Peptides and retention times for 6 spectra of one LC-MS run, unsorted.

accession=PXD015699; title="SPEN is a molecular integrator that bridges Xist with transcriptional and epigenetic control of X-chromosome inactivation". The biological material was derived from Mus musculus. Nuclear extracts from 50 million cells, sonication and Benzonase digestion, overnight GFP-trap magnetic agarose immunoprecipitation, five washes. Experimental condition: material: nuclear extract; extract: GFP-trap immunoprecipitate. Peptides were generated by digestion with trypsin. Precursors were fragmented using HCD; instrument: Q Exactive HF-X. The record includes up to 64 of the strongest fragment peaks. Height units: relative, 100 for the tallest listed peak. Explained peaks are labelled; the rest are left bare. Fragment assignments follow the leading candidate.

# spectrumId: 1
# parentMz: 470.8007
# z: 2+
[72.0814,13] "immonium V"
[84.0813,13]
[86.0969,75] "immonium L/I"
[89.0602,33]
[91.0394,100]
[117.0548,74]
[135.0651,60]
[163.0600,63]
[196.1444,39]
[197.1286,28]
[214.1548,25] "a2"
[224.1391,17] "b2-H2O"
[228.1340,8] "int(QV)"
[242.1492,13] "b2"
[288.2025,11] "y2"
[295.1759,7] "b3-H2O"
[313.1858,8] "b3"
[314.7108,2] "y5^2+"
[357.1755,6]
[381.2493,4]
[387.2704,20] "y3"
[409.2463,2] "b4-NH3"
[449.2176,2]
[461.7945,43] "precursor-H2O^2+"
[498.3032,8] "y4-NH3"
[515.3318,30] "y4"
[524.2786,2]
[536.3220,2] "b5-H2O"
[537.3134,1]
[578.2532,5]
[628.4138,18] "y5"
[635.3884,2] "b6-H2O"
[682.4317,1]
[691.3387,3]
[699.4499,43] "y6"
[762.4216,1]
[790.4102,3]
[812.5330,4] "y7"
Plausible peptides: {"QLALQVLR": "very strong, 99%"}
Retention time: 53.4 min

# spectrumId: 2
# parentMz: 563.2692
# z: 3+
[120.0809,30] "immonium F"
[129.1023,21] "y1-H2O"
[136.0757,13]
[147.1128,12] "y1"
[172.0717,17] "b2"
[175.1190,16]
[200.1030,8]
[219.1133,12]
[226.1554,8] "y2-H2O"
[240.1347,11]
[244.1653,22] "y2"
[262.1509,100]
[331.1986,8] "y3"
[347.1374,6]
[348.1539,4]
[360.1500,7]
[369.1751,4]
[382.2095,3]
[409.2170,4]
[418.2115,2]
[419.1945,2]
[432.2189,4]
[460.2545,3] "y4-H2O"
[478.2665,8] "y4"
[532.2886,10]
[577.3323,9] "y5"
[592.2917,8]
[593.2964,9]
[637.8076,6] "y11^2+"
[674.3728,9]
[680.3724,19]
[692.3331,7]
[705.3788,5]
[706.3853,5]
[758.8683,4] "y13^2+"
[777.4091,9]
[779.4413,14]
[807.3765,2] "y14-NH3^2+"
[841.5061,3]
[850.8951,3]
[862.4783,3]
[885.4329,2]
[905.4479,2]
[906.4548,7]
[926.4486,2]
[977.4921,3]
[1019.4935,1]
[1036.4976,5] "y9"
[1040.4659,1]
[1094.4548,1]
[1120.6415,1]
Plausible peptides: {"GNLETHEDSQVFSPK": "very strong, 99%"}
Retention time: 35.1 min

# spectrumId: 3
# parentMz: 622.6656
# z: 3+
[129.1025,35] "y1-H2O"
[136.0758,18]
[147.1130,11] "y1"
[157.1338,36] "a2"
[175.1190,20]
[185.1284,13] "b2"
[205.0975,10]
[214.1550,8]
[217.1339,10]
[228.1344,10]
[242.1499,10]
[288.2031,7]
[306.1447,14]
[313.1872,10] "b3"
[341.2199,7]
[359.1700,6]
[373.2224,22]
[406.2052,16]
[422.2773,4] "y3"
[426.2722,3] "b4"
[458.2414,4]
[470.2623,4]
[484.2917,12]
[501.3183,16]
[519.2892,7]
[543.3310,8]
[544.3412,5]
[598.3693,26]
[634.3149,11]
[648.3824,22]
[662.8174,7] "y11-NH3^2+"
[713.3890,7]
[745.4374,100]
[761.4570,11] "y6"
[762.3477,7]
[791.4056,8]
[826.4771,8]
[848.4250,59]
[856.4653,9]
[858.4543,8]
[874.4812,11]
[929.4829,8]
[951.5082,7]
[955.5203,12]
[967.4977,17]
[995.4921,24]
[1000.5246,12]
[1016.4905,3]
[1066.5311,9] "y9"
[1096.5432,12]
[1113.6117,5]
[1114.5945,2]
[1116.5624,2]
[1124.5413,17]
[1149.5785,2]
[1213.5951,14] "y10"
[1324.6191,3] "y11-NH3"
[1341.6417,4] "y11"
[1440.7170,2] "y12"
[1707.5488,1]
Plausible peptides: {"ALQLVQFDCSPELFKK": "very strong, 99%"}
Likely co-fragmented peptide: LRVDYSGGFEPFNVLR, charge 3, m/z 623.66; its peaks: 175.12: y1, 288.20: y2, 484.29: b4, 501.32: y4, 648.38: y5, 745.44: y6, 791.41: b7, 848.43: b8, 874.48: y7, 995.49: b9, 1124.54: b10
Retention time: 74.8 min

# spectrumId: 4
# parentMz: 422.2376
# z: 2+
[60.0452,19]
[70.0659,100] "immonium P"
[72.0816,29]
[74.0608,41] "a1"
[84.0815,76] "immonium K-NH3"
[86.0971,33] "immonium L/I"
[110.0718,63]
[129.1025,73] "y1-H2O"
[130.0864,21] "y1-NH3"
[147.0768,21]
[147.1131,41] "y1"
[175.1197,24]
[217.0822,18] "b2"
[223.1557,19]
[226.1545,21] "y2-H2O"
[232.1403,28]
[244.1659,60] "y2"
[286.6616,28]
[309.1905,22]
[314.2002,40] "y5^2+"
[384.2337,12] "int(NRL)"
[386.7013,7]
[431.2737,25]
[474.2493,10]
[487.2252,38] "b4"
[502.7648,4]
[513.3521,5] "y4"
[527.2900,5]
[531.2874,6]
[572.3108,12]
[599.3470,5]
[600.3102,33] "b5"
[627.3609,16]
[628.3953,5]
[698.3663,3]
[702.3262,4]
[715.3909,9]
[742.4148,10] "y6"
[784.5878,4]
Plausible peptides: {"TDNRLPK": "very strong, 99%"}
Retention time: 18.4 min

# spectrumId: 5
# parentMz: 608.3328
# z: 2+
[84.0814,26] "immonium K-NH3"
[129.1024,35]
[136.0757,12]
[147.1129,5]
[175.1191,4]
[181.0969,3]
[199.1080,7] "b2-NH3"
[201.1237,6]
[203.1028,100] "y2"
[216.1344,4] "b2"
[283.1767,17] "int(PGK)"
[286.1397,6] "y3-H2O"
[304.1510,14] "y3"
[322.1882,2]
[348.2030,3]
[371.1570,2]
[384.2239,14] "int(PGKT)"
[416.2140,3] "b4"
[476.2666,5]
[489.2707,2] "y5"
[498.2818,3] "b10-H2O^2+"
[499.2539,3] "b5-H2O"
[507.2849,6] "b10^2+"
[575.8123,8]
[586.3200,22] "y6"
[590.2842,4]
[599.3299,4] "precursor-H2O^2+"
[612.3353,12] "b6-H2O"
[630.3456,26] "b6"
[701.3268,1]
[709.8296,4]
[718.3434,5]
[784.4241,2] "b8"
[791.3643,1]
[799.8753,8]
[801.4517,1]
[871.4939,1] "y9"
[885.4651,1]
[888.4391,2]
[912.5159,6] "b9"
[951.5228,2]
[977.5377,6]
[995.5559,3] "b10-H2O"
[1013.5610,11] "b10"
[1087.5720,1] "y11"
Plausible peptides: {"KSEATIPGKTPS": "very strong, 99%"}
Retention time: 22.5 min

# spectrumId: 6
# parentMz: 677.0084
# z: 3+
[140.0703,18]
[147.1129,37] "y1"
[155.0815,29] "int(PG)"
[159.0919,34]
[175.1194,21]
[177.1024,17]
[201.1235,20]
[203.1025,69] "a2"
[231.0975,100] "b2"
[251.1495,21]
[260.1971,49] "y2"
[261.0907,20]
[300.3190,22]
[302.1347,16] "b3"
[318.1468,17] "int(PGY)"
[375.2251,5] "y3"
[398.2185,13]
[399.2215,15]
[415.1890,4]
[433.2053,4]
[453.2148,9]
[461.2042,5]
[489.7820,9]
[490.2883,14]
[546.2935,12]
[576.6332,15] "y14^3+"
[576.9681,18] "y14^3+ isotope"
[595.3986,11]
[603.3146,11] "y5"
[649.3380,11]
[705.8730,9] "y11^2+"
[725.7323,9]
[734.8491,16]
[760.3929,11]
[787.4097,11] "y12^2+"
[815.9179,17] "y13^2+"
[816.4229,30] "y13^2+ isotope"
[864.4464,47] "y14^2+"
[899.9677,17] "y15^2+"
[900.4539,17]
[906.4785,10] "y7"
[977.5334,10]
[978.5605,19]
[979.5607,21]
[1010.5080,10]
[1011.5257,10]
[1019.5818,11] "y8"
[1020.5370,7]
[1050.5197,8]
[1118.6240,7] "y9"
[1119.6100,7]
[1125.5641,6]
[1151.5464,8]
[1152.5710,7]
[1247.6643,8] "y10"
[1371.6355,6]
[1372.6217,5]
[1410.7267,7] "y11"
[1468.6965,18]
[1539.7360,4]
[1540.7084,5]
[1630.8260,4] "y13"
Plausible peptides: {"TEAPGYYEVIRFPMDLK": "very strong, 99%"}
Retention time: 77.0 min